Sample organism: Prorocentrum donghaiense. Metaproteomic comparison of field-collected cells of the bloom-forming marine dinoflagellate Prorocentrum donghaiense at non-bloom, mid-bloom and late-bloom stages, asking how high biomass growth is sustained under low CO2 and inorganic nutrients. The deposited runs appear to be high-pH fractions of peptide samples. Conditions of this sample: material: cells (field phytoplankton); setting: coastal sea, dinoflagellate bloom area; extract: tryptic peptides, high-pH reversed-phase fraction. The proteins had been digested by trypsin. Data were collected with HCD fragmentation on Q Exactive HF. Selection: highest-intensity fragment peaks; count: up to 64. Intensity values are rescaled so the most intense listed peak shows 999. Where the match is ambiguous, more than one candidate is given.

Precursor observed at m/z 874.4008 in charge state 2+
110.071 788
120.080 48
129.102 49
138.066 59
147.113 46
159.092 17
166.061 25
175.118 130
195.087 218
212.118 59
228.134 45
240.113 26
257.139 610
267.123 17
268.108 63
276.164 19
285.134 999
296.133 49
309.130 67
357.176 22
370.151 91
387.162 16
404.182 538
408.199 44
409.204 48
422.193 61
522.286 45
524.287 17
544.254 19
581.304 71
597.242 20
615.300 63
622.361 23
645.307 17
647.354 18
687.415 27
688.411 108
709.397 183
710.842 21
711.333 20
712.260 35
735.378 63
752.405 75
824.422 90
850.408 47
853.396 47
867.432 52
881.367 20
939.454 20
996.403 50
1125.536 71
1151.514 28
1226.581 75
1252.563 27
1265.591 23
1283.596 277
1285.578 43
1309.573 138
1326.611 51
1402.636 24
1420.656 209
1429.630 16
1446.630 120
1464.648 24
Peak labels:
- 175.118: y1 +R
- 276.164: y2 +T
- 524.287: y4 +TF
- 581.304: y5 +G
- 752.405: y6 +K[+43.0058]
- 867.432: y7 +D
- 1326.611: y11
- 285.134: b2 +HF
- 422.193: b3 +H
- 881.367: b7
- 996.403: b8 +D
- 735.378: y6-NH3
- 850.408: y7-NH3
- 1151.514: y9-NH3
- 1252.563: y10-NH3
- 1309.573: y11-NH3
- 1446.630: y12-NH3
- 267.123: b2-H2O
- 404.182: b3-H2O
- 257.139: a2
- 195.087: int HG
- 296.133: int HGT
- 110.071: immonium H
- 120.080: immonium F
- 159.092: immonium W
Top candidate: HFHGTWDDK[+43.0058]GTFTR
Match probability: 90%
Formula: C78H106N24O23
Theoretical neutral mass: 1746.7863 Da
Precursor mass error: +0.4 ppm
Explained intensity: 66%
Backbone bonds with an ion: 8 of 13
Precursor neutral mass: 1746.787 Da
Residues whose order the peaks leave open: H1-F2, G4-D7, T11-F12